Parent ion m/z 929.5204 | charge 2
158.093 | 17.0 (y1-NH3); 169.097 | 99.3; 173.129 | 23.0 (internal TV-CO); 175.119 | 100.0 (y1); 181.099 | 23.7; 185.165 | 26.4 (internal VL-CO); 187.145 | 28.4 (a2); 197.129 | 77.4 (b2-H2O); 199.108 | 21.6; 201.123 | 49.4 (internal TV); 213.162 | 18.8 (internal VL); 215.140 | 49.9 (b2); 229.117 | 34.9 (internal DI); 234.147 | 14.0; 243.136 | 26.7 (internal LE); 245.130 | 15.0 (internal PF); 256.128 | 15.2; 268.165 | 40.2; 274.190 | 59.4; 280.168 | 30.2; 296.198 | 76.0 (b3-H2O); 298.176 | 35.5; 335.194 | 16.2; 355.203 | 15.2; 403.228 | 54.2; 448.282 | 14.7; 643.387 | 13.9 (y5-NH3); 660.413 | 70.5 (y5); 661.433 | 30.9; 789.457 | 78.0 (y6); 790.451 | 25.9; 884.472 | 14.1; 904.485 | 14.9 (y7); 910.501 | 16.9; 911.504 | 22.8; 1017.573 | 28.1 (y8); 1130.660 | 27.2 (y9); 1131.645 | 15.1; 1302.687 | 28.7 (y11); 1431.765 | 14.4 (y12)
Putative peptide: LTVLEGDILDEPFLKR
Reliability: 99%
Calculated mass: 1857.0248 Da; Precursor error: +0.8 ppm; Share of listed intensity explained: 59%; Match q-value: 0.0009; Precursor neutral mass: 1857.026 Da

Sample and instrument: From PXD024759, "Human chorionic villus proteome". This one is from Homo sapiens. Recorded for this sample: material: chorionic villus. Proteolytic enzyme: trypsin. Run on Q Exactive.